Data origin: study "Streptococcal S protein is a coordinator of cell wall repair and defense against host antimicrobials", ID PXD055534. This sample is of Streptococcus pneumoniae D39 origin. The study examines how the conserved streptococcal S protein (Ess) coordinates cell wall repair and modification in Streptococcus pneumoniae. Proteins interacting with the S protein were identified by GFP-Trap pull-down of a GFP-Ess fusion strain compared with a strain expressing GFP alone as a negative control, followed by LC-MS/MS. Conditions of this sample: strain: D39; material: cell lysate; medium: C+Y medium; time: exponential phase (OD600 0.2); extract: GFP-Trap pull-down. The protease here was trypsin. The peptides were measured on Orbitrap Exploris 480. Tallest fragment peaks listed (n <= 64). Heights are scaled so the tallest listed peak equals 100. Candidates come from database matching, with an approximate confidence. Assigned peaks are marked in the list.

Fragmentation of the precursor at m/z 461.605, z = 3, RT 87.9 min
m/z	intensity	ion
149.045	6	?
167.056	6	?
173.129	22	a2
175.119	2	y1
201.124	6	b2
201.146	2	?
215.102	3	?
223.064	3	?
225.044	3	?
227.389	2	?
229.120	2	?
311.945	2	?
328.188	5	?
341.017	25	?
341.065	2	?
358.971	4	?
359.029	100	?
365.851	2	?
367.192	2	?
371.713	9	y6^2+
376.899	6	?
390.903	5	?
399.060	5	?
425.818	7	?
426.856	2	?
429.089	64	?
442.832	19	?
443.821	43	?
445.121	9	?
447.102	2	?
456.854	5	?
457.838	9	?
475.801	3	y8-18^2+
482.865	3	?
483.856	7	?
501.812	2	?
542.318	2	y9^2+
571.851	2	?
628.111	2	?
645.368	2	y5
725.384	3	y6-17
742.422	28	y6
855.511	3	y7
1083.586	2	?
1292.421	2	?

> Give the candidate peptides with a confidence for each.
TVVDLLPNVKER
Assignment confidence: 0.99

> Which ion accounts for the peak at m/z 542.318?
Ion y9^2+ is the peak at m/z 542.318: the last 9 residues (DLLPNVKER), charge 2+.

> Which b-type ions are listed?
b2.

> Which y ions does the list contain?
y1, y5, y6, y7 and y9.

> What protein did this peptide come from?
Pseudouridine synthase (rluB, A0A0H2ZM97), residues 82 to 93.